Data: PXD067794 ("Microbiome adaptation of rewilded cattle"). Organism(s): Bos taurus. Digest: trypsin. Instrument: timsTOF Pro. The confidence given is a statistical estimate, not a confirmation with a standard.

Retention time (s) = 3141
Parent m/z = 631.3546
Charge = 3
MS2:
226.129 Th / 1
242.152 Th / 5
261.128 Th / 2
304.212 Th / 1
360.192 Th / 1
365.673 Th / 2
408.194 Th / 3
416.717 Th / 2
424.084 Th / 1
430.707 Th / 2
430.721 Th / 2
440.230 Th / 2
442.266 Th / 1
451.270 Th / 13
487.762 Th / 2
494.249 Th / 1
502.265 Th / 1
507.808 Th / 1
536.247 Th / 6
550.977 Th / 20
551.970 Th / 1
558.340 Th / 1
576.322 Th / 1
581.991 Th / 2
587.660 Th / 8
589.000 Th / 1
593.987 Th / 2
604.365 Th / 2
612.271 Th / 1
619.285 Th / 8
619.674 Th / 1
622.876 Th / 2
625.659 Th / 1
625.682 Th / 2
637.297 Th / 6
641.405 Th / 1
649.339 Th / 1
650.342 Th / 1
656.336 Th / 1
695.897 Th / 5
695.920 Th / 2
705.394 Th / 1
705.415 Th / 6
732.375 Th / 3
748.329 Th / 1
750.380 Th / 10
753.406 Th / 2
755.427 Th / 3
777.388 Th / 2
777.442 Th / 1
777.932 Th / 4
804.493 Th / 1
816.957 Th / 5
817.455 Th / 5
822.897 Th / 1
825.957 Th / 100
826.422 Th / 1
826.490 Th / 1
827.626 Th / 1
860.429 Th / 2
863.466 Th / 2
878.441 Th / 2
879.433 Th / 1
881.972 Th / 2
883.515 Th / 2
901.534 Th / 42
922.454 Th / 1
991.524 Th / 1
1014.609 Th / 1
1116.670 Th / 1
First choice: LQPYFQTLPVTTKLDK 0.99
Modifications: none; Chemical formula: C89H142N20O25; Error: -1.9 ppm; Share of listed intensity explained: 75%; Cleavages seen: 10 of 15; Protein match: Bactericidal permeability-increasing protein (BPI, P17453); Protein's organism: Bos taurus; Observed mass: 1891.042 Da; Residues the ladder does not order: L1-Q2, T12-K16
Fragment ions: 604.365 = y(5); 705.415 = y(6); 804.493 = y(7); 901.534 = y(8); 451.270 = y(8)^2; 1014.609 = y(9); 507.808 = y(9)^2; 558.340 = y(10)^2; 695.897 = y(12)^2; 777.442 = y(13)^2; 825.957 = y(14)^2; 550.977 = y(14)^3; 242.152 = b(2); 502.265 = b(4); 649.339 = b(5); 777.388 = b(6); 878.441 = b(7); 991.524 = b(8); 883.515 = y(8)-18; 442.266 = y(8)-18^2; 816.957 = y(14)-18^2; 817.455 = y(14)-17^2; 860.429 = b(7)-18; 625.682 = parent-17^3; 408.194 = int(PYF); 536.247 = int(QPYF); 637.297 = int(PYFQT); 750.380 = int(PYFQTL)